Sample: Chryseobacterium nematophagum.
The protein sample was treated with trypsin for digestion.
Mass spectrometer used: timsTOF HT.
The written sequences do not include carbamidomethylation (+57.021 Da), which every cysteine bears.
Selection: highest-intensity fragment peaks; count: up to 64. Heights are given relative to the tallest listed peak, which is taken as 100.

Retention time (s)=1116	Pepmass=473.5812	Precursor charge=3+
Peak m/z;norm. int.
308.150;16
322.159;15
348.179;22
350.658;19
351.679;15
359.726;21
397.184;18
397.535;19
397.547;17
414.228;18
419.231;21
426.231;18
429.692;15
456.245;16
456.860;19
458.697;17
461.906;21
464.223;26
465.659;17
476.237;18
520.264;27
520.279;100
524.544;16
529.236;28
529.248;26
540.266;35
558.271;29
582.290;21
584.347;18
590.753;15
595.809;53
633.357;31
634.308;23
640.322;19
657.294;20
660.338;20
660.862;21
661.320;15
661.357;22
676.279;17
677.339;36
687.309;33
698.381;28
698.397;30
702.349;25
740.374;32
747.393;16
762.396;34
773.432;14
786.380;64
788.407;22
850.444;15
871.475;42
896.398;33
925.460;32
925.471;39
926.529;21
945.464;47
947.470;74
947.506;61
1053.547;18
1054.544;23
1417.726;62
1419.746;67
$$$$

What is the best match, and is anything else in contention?
#1 VEHKYEITNTGK | 99%

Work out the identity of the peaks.
y10(3+) (397.547), y4 (419.231), y5 (520.279), EHKY internal (558.271), y10(2+) (595.809), y6 (633.357), y11(2+) (660.338), y7 (762.396), b6 (786.380), y8 (925.460), y9 (1053.547), y9 13C (1054.544)